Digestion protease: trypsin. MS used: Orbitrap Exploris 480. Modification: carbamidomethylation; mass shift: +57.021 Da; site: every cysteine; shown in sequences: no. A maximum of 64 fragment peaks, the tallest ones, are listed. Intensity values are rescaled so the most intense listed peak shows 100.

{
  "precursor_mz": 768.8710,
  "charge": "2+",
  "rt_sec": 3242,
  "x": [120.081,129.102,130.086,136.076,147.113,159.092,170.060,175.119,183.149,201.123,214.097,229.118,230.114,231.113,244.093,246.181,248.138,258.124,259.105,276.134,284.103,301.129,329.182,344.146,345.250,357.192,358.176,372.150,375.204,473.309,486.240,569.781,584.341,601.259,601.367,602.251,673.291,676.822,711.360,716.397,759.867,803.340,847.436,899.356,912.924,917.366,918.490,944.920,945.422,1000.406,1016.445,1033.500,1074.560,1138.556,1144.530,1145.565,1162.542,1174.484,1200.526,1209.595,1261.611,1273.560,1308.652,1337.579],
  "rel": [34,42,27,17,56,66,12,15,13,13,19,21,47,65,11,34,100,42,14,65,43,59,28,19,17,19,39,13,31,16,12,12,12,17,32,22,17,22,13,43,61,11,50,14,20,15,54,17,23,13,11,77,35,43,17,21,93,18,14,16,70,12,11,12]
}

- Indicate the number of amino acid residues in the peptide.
  A total of 13 residues.

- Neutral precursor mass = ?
  1535.727 Da, which is the difference m/z − 1.00728 multiplied by 2.

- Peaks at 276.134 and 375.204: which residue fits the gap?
  For a gap of 99.070, the match is valine (V), with residue mass 99.068.

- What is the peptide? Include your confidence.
  * QFVEDAMDQQVVK (confidence 99%)

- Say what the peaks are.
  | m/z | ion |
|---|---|
| 248.138 | a(2) |
| 1162.542 | y(10) |
| 1033.500 | y(9) |
| 1261.611 | y(11) |
| 276.134 | b(2) |
| 759.867 | prec-H2O++ |
| 147.113 | y(1) |
| 847.436 | y(7) |
| 716.397 | y(6) |
| 129.102 | y(1)-H2O |
| 258.124 | b(2)-H2O |
| 358.176 | b(3)-NH3 |
| 120.081 | immonium F |
| 246.181 | y(2) |
| 601.367 | y(5) |
| 375.204 | b(3) |
| 130.086 | y(1)-NH3 |
| 602.251 | b(5)-NH3 |
| 229.118 | int VE |
| 357.192 | b(3)-H2O |
| 344.146 | int VED |
| 1174.484 | b(10)-H2O |
| 1144.530 | y(10)-H2O |
| 345.250 | y(3) |
| 601.259 | b(5)-H2O |
| 473.309 | y(4) |
| 259.105 | b(2)-NH3 |
| 201.123 | int VE-CO |
| 372.150 | int DQQ |
| 486.240 | b(4)-H2O |
| 584.341 | y(5)-NH3 |
| 1273.560 | b(11)-H2O |
| 803.340 | b(7)-H2O |
| 244.093 | int DQ |

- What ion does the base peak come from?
  Peak m/z 248.138 -> a(2): the first 2 residues (QF), charge 1+, minus CO.

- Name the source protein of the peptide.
  Vitellogenin domain-containing protein (pum2, A0A8C4GTF6), residues 1138 to 1150.